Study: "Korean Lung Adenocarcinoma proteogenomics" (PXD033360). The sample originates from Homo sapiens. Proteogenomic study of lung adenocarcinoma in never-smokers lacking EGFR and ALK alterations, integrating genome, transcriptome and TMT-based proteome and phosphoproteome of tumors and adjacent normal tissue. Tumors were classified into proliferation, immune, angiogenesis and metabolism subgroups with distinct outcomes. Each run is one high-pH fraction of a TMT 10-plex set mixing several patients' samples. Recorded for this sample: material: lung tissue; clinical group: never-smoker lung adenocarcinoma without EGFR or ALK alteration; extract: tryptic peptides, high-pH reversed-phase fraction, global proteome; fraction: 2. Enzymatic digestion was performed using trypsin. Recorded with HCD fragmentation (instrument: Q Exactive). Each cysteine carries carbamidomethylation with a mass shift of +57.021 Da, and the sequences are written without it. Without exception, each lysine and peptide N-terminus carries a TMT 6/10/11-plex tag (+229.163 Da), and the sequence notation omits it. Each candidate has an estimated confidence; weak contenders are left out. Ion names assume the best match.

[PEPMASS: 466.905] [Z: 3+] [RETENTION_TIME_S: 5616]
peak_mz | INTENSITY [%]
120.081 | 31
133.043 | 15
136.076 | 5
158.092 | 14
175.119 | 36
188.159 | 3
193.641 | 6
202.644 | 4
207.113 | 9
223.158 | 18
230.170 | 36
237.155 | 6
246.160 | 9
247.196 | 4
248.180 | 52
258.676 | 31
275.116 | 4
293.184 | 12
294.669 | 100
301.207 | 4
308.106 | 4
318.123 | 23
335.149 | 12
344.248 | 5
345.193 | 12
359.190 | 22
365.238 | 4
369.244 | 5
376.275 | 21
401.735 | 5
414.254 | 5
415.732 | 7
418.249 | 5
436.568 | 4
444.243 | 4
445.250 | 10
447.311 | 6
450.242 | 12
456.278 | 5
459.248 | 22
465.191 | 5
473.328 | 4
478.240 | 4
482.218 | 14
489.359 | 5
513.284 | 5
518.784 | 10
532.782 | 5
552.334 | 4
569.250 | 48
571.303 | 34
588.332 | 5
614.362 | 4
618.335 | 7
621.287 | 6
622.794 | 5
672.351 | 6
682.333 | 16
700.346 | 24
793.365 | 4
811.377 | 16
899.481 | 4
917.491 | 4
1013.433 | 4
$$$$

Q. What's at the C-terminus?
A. Arginine (R)

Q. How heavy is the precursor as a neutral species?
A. 1397.693 Da, from (m/z − 1.00728) × 3.

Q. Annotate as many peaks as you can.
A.
| m/z | ion |
|---|---|
| 175.119 | y1 +R |
| 335.149 | y2 +C |
| 482.218 | y3 +F |
| 569.250 | y4 +S |
| 682.333 | y5 +L |
| 811.377 | y6 +E |
| 1013.433 | y8 +SD |
| 193.641 | b1 2+ +R |
| 237.155 | b2 2+ +S |
| 588.332 | b3 +D |
| 294.669 | b3 2+ |
| 359.190 | b4 2+ +E |
| 415.732 | b5 2+ +L |
| 917.491 | b6 +S |
| 459.248 | b6 2+ |
| 532.782 | b7 2+ +F |
| 158.092 | y1-NH3 |
| 318.123 | y2-NH3 |
| 465.191 | y3-NH3 |
| 793.365 | y6-H2O |
| 456.278 | b2-NH3 |
| 571.303 | b3-NH3 |
| 700.346 | b4-NH3 |
| 899.481 | b6-H2O |
| 450.242 | b6-H2O 2+ |
| 308.106 | int FC |
| 120.081 | imm. F |
| 133.043 | imm. C(cam) |
| 230.170 | cleaved tag |

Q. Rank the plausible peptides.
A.
- RSDELSFCR (0.99)

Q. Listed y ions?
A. y1, y2, y3, y4, y5, y6 and y8.

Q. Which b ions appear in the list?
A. b1, b2, b3, b4, b5, b6 and b7.

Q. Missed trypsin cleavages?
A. The sequence shows 1: after R1.